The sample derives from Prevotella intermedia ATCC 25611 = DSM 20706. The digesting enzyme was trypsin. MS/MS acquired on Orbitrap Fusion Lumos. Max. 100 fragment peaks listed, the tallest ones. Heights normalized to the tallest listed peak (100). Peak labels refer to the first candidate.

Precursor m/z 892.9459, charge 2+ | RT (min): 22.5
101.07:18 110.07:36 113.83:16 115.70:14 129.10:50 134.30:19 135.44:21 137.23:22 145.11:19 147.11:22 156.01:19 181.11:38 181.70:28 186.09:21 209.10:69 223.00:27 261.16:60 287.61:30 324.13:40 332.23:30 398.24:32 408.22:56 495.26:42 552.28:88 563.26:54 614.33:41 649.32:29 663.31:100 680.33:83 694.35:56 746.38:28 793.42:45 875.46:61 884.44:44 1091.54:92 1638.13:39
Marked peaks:
y1	147.11
y3	332.23
y6	649.32
y10	1091.54
b2	209.10
b3	324.13
b6	694.35
y1-H2O	129.10
b5-H2O	563.26
a2	181.11
precursor-NH3(2+)	884.44
imm. H	110.07
Interpretation: HADKELPMITDSDGKK (confidence 90%)
Formula: C75H125N21O27S | Intensity explained: 38% | Bond coverage: 6 of 15 | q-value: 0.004 | Precursor neutral mass: 1783.877 Da | Order not fixed by the main ion series: H1-A2, K4-L6, P7-T10, D11-D13, G14-K15